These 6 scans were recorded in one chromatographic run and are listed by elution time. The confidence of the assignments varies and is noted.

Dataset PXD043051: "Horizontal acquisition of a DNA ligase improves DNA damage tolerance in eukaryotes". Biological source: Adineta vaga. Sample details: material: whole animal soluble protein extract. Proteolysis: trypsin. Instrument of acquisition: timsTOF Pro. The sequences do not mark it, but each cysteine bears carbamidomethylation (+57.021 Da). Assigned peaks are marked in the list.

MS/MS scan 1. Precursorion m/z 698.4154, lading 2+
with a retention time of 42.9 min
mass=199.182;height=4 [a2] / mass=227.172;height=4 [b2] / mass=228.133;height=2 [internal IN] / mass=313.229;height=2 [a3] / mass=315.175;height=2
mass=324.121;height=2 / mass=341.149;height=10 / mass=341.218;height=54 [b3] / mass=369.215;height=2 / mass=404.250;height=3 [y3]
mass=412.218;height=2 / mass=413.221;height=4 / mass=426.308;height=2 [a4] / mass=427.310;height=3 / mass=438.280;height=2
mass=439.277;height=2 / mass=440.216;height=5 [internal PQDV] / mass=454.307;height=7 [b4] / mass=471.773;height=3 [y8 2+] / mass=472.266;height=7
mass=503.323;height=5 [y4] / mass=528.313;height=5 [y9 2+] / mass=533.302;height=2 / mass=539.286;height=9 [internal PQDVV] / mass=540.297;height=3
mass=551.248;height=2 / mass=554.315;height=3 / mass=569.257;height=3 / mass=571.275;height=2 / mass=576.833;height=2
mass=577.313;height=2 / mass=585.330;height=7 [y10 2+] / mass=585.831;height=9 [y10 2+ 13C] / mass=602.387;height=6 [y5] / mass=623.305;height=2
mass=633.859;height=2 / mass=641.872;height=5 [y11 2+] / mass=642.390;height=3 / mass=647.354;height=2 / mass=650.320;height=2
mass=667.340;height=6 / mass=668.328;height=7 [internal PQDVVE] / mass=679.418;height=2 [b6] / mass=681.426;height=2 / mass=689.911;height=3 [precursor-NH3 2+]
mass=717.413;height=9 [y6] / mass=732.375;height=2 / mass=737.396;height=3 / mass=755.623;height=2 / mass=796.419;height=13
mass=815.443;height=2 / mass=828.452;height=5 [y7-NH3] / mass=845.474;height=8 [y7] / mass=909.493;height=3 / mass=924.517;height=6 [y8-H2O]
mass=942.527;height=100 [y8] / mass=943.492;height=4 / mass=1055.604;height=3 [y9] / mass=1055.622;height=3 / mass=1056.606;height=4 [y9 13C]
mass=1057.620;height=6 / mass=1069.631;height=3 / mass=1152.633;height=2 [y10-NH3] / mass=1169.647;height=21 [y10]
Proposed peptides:
1. LINLPQDVVEKK [0.99]
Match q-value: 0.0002

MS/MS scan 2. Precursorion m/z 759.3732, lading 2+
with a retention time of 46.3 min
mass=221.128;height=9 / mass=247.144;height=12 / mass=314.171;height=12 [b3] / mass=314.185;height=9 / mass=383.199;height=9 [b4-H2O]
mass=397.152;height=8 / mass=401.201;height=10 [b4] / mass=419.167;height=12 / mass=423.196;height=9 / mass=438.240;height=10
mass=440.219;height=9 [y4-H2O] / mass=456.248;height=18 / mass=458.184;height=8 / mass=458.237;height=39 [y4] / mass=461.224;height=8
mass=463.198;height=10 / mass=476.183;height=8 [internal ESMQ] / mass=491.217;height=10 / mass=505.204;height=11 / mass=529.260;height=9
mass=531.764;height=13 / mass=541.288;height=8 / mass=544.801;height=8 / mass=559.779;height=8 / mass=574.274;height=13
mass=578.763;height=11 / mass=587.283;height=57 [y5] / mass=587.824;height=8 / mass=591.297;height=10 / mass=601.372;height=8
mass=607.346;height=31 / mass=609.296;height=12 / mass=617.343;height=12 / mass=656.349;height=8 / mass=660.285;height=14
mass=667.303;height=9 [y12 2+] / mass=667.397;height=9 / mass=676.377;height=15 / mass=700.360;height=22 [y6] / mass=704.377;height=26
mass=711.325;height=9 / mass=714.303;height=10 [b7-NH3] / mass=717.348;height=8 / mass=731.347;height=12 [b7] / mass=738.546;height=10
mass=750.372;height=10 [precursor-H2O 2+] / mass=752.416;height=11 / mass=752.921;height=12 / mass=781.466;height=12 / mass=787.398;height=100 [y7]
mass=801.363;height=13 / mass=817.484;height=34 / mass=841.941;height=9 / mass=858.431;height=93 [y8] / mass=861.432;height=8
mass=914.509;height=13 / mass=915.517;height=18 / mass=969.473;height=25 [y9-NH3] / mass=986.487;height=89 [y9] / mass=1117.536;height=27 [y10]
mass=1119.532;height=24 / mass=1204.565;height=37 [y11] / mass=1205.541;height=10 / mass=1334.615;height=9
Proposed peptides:
1. ALESMQASLEAET[-18.0106]R [0.60]
2. ALESMQASLEAE[-18.0106]TR [0.30]
Localization is not certain.

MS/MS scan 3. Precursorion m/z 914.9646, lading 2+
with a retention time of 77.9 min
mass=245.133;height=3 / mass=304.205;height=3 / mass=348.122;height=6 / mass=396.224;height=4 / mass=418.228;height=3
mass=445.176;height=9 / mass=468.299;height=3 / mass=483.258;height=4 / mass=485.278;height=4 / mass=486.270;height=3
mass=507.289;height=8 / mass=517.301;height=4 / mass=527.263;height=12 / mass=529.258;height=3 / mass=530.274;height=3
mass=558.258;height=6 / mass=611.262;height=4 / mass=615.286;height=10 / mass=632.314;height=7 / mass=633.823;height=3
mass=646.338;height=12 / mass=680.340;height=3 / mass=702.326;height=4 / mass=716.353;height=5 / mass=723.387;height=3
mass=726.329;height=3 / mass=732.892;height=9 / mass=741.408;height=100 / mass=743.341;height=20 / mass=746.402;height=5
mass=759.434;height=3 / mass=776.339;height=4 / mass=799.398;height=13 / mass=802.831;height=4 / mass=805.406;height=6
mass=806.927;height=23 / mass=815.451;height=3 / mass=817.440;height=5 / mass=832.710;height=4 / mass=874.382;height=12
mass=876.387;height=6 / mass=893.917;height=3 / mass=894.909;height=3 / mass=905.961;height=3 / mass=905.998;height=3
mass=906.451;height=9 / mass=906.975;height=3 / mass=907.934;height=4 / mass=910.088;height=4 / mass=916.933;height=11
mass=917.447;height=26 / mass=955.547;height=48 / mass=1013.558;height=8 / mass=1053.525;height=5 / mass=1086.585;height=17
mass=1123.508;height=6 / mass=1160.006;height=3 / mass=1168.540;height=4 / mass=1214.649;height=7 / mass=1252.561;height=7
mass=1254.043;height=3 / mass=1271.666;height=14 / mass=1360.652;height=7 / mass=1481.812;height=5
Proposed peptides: no peptide assigned

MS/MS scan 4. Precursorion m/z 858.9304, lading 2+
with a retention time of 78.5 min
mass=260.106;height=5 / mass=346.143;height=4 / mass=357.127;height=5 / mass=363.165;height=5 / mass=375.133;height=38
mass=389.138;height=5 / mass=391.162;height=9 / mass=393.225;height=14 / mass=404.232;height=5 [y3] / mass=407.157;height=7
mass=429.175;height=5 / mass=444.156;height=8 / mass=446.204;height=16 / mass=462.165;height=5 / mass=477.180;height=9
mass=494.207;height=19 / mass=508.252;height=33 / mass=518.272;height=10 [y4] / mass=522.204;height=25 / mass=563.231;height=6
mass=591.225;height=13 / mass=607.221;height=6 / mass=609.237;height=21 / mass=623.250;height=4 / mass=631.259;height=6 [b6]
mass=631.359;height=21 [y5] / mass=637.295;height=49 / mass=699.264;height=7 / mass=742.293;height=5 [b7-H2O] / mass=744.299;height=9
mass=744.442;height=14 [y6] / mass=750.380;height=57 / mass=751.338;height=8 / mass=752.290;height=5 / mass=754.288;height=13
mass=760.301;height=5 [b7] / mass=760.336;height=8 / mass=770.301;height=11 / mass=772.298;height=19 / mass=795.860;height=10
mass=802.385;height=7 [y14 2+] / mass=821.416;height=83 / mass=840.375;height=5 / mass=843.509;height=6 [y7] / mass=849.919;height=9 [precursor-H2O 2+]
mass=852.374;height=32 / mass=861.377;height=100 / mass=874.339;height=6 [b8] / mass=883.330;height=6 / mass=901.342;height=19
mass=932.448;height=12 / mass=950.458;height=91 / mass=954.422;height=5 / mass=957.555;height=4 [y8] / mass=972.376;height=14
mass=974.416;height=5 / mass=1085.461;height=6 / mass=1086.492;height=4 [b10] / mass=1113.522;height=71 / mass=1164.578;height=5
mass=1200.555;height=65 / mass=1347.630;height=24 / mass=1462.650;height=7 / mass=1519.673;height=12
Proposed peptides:
1. LN[+0.9840]GTDEENVILNAWK [0.85]
2. another sequence or form [0.15]
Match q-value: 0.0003

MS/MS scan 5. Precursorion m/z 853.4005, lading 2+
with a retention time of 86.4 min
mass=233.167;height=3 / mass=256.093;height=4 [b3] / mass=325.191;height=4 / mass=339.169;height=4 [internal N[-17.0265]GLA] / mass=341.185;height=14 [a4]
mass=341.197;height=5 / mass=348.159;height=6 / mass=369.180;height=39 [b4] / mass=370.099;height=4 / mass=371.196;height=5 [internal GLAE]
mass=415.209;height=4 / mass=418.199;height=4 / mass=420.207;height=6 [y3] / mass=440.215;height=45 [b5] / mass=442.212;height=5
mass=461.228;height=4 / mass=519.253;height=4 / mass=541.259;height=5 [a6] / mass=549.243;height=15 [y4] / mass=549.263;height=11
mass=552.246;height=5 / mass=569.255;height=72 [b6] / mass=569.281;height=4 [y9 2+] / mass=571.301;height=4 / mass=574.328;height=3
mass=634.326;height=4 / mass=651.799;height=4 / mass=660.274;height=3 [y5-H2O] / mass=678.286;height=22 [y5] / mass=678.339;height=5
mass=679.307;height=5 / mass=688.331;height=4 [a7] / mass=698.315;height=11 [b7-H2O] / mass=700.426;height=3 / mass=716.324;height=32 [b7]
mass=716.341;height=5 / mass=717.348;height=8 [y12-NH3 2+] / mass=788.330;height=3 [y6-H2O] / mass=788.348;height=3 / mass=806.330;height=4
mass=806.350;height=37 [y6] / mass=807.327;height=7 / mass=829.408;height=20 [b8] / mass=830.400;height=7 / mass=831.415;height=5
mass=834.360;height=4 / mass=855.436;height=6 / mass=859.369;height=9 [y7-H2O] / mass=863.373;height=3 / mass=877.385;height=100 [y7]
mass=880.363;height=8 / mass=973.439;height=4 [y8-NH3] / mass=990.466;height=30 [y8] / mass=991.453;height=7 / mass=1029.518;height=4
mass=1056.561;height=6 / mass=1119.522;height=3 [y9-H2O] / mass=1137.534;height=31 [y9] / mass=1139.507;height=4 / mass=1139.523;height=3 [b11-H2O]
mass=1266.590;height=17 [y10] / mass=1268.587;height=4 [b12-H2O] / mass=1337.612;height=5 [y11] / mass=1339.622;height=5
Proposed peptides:
1. TN[-17.0265]GLAEFIAQEEMNR [0.70]
2. another sequence or form [0.30]

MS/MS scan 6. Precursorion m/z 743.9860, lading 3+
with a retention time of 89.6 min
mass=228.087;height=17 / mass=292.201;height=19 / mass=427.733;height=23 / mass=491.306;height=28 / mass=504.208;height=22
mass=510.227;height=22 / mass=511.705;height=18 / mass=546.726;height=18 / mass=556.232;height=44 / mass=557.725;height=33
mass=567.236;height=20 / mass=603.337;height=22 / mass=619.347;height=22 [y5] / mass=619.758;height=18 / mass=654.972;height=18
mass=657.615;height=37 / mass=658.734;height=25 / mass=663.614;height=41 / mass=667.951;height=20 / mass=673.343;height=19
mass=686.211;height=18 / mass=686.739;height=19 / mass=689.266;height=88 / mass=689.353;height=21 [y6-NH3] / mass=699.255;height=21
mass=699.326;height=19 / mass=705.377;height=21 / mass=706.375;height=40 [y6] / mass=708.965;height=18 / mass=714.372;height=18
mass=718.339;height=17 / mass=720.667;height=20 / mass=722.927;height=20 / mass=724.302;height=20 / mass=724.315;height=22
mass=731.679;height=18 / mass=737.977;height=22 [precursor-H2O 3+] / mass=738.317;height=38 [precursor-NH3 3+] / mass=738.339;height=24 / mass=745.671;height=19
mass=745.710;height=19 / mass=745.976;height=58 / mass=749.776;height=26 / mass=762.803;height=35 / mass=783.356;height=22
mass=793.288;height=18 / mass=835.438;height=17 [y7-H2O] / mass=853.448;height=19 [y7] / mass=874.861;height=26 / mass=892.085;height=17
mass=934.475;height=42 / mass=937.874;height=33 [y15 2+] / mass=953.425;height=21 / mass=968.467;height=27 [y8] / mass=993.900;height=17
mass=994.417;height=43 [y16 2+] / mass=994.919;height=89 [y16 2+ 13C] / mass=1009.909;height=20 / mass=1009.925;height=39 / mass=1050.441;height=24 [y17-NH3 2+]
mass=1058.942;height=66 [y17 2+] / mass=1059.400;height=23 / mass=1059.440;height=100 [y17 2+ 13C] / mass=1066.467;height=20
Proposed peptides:
1. IEIESFFDNEDFSETLTR with a calcium ion in place of two protons (+37.947 Da) (unlocalised) [0.40]
2. another sequence or form [0.60]